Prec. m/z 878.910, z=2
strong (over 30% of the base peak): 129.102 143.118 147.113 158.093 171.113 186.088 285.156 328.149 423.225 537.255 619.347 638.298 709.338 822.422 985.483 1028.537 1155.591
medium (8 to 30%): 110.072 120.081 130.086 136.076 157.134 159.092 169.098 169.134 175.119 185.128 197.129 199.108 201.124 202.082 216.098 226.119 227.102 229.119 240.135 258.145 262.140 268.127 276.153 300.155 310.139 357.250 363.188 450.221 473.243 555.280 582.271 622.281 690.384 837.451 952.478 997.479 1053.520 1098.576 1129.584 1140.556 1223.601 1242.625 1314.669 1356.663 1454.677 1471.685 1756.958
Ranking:
  NAVGQM[Oxidation]STDFAPVFEK	0.99
PTMs: oxidation on M6 | Formula: C77H117N19O26S | Theoretical neutral mass: 1755.8138 Da | Explained intensity: 36% | Bonds covered: 11 of 15 | Neutral mass: 1755.805 Da
Assigned peaks: y5+ = 619.347, b2+ = 186.088, b3+ = 285.156, y3+ = 423.225, y1+ = 147.113, a2+ = 158.093, y1-H2O+ = 129.102, y2+ = 276.153, y10+ = 1140.556, F immonium = 120.081, y6+ = 690.384, y7+ = 837.451, y2-H2O+ = 258.145, b3-NH3+ = 268.127, y1-NH3+ = 130.086, y8+ = 952.478, y11-CH4SO+ = 1223.601, int. PVFE = 473.243, y9+ = 1053.520

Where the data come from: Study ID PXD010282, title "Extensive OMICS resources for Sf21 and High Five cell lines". Species listed for the study: Spodoptera frugiperda and Trichoplusia ni. The sample: strain: Sf21; material: cells; extract: tryptic peptides, high pH reversed-phase prefractionated; method: MaxQuant Andromeda peak list, HCD FTMS. Cleaved with trypsin. Fragment peaks have been charge-reduced to 1+ wherever their charge could be determined.